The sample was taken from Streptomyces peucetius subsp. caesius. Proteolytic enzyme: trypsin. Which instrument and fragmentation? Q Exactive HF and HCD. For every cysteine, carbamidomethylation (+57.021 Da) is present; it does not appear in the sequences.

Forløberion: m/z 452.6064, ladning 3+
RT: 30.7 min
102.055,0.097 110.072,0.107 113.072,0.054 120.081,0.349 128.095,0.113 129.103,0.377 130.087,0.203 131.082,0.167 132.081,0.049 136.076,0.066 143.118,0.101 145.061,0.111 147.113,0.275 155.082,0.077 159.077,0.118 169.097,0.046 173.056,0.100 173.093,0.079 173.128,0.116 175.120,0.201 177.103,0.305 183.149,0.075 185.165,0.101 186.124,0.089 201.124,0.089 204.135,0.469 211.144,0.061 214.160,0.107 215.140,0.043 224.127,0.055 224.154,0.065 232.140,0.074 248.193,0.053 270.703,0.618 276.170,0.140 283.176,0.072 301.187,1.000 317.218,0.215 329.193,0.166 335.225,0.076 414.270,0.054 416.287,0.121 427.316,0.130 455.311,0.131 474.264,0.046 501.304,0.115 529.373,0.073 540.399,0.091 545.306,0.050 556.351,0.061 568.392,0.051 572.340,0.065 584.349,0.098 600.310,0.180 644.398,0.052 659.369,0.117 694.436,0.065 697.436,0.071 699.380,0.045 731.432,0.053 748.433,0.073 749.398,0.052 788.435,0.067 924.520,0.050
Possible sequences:
1. RKGLLESASLPGK (secure)
Mods: none
Calculated mass: 1354.7932 Da
Precursor error: +3.0 ppm
Backbone bonds with an ion: 9 of 12
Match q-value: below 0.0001
Species: Streptomyces peucetius
Observed mass: 1354.797 Da
Order taken from the database: R1-L4
What each peak is:
mz,ion
301.187,y3
204.135,y2
129.103,y1-H2O
147.113,y1
130.087,y1-NH3
455.311,b4
427.316,a4
659.369,y7
501.304,y5
102.055,immonium E
540.399,a5
186.124,y2-H2O
283.176,y3-H2O
697.436,b6
572.340,y6
414.270,y4
568.392,b5
924.520,b9-H2O